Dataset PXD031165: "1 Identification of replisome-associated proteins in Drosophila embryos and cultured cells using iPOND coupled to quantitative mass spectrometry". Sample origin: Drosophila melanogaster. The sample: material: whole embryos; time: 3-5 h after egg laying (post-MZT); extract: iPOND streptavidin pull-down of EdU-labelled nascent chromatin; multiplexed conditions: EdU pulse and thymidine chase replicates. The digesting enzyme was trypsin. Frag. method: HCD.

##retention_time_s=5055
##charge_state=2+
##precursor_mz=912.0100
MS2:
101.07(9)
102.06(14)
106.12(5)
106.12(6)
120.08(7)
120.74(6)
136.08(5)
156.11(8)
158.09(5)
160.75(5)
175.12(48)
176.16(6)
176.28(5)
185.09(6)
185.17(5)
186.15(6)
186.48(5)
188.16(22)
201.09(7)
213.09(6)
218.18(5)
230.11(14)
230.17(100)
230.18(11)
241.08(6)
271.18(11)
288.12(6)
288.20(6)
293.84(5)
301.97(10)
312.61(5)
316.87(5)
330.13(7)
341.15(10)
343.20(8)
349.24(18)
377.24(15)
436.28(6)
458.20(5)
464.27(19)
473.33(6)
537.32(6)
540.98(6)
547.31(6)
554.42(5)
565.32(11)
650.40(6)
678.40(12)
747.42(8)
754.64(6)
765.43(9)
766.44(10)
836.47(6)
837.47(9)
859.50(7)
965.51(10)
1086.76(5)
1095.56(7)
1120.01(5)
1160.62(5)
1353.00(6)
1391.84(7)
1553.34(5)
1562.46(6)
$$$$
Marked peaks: {"imm. Q": 101.07, "imm. E": 102.06, "imm. F": 120.08, "y1-NH3": 158.09, "y1": 175.12, "whole tag": 230.17, "y2-NH3": 271.18, "internal-SAE": 288.12, "y2": 288.20, "internal-AEE": 330.13, "internal-TQL": 343.20, "a1": 349.24, "b1": 377.24, "a2": 436.28, "b2": 464.27, "a3": 537.32, "b3-H2O": 547.31, "b3": 565.32, "a4": 650.40, "b4": 678.40, "b5-H2O": 747.42, "b5": 765.43, "b6": 836.47, "b7": 965.51}
Candidates, best first:
1) (+229.16)-FSTLSAEETQLVLR | 0.99
Modifications: a TMT 6/10/11-plex tag on the N-terminus | Theoretical neutral mass: 1822.0039 Da | Share of listed intensity explained: 56% | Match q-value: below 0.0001 | Protein match: Bromodomain containing 7/9 (Brd7-9, Q9VLX2) | Residues: 566-579 | Species: Drosophila melanogaster | Observed mass: 1822.005 Da | Order not fixed by the main ion series: E8-V12